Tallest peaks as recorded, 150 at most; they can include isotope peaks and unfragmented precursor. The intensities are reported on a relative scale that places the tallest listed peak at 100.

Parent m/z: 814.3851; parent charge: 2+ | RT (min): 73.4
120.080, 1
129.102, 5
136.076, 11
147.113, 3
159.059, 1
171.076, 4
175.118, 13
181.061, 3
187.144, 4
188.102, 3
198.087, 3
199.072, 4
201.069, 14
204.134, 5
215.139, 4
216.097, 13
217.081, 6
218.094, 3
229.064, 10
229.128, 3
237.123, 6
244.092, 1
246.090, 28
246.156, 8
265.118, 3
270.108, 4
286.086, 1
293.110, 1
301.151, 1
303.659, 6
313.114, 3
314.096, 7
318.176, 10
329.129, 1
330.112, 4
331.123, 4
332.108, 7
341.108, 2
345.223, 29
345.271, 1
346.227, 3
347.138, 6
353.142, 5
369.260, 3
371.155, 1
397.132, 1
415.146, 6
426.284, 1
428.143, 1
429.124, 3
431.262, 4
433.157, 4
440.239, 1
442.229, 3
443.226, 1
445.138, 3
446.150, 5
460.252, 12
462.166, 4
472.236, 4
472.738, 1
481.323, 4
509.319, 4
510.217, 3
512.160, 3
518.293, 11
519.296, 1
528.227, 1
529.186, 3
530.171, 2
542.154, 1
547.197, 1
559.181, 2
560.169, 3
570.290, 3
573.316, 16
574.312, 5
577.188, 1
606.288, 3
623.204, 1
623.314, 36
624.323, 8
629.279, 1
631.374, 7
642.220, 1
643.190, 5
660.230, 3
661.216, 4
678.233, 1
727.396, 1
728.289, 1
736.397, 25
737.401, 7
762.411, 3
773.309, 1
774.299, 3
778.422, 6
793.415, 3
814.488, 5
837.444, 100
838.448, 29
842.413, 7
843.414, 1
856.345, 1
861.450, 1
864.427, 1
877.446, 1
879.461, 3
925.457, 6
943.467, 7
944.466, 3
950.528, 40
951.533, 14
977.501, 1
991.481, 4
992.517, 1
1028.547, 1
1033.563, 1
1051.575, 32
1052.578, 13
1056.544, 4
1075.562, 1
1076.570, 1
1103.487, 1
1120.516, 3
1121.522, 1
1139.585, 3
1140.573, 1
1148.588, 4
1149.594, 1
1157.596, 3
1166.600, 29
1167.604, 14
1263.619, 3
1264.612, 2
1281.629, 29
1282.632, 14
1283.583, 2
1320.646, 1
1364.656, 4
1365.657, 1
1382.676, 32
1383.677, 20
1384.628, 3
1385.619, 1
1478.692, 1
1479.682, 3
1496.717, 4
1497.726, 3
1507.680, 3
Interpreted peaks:
175.118  y1 +R
246.156  y2 +A
345.223  y3 +V
460.252  y4 +D
623.314  y5 +Y
736.397  y6 +I
837.444  y7 +T
950.528  y8 +I
1051.575  y9 +T
1166.600  y10 +D
1281.629  y11 +D
1382.676  y12 +T
1496.717  y13 +N
246.090  b2 +MN
347.138  b3 +T
462.166  b4 +D
577.188  b5 +D
678.233  b6 +T
229.128  y2-17
443.226  y4-17
606.288  y5-17
1033.563  y9-18
1148.588  y10-18
1263.619  y11-18
1364.656  y12-18
1479.682  y13-17
229.064  b2-17
329.129  b3-18
330.112  b3-17
445.138  b4-17
559.181  b5-18
560.169  b5-17
660.230  b6-18
661.216  b6-17
773.309  b7-18
774.299  b7-17
218.094  a2
187.144  int TI-28
188.102  int NT-28
198.087  int NT-18
199.072  int TD-18
215.139  int TI
216.097  int NT
217.081  int TD
313.114  int NTD-18
314.096  int TDD-18
331.123  int NTD
332.108  int TDD
433.157  int TDDT
446.150  int NTDD
136.076  imm Y
346.227  y3 isotope
624.323  y5 isotope
737.401  y6 isotope
838.448  y7 isotope
951.533  y8 isotope
1052.578  y9 isotope
1149.594  y10-18 isotope
1167.604  y10 isotope
1282.632  y11 isotope
1365.657  y12-18 isotope
1383.677  y12 isotope
1497.726  y13 isotope
Peptide: MNTDDTITIYDVAR
Confidence in the match: almost certain, 99%
Modified residues: none
Formula: C68H110N18O26S
Theoretical neutral mass: 1626.7559 Da
Mass error: -0.2 ppm
Backbone bonds with an ion: 13 of 13
Protein: Catabolite control protein A (ccpA, O07329)
Location: 1-14
Protein's organism: Streptococcus mutans
Observed mass: 1626.756 Da
Order taken from the database: none

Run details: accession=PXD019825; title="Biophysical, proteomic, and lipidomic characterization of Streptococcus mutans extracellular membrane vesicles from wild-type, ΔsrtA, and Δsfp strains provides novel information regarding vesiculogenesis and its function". Derived from Streptococcus mutans serotype C. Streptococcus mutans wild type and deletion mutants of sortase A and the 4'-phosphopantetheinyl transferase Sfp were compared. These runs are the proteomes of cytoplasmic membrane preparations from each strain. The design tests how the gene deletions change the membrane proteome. Recorded for this sample: material: cytoplasmic membrane; medium: Terleckyj defined medium; genotype: wild type. Digest: trypsin. Data acquired on Q Exactive HF.